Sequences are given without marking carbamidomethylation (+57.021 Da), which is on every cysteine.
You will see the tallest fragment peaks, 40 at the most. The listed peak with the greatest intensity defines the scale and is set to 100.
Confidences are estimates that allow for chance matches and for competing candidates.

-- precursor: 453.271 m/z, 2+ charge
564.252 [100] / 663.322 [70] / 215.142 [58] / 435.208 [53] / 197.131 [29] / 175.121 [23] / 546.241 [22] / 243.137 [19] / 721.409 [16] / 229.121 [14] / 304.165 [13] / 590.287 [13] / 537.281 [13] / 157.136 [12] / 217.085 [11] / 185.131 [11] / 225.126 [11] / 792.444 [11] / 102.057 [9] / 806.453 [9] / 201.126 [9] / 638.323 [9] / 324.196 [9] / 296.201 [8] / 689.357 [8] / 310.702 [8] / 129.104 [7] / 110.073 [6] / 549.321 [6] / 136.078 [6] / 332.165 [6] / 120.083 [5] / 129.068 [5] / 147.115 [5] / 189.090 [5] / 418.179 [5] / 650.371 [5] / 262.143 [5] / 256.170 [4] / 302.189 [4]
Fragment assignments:
m/z 175.12: y1
m/z 537.28: y4
m/z 650.37: y5
m/z 721.41: y6
m/z 792.44: y7
m/z 185.13: b2
m/z 256.17: b3
m/z 157.14: a2
m/z 136.08: Y immonium
Assignment: IAAIQYAR (0.99)
Monoisotopic mass: 904.5131 Da | Cleavages seen: 5 of 7 | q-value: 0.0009 | Neutral mass: 904.527 Da

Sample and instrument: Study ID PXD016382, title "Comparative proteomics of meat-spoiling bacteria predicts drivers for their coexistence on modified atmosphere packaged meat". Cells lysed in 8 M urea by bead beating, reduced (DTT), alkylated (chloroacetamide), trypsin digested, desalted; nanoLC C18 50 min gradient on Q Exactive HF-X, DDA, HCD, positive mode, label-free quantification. Sample conditions: material: bacterial cells; medium: meat simulation medium; time: exponential growth phase. The digesting enzyme was trypsin. Mass spectrometer Q Exactive HF-X, fragmentation HCD.